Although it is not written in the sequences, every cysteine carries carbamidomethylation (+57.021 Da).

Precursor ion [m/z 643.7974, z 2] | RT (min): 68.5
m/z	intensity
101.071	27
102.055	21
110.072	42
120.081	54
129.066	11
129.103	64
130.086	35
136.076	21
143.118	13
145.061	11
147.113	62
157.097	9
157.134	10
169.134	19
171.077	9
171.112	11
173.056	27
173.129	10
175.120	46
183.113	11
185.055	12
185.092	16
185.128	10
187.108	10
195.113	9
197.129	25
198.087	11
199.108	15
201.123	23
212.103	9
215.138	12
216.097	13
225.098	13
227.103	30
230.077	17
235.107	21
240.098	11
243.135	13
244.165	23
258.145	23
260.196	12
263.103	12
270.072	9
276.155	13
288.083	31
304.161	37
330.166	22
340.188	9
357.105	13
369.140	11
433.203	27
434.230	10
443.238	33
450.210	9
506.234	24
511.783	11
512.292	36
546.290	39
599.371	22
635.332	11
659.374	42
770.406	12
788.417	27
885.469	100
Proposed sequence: DGDNPELLEER (99%)
Mods: none | Molecular formula: C52H83N15O23 | Monoisotopic mass: 1285.5786 Da | Mass error: +1.3 ppm | Cleavages seen: 9 of 10 | Protein's organism: Caenorhabditis elegans
Identified fragments:
y(7): 885.469
y(1): 175.120
y(5): 659.374
y(4): 546.290
y(2): 304.161
y(7)^2: 443.238
b(3): 288.083
y(3): 433.203
b(2): 173.056
y(6): 788.417
imm. E: 102.055
y(6)-H2O: 770.406
a(2): 145.061
y(7)-H2O^2: 434.230
int(PEL): 340.188
b(3)-H2O: 270.072

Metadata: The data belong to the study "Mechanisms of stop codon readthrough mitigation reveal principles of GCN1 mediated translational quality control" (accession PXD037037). Organisms in this study: Caenorhabditis elegans and Homo sapiens. Digested with trypsin. Fragmentation was carried out by HCD, with Q Exactive HF as the instrument.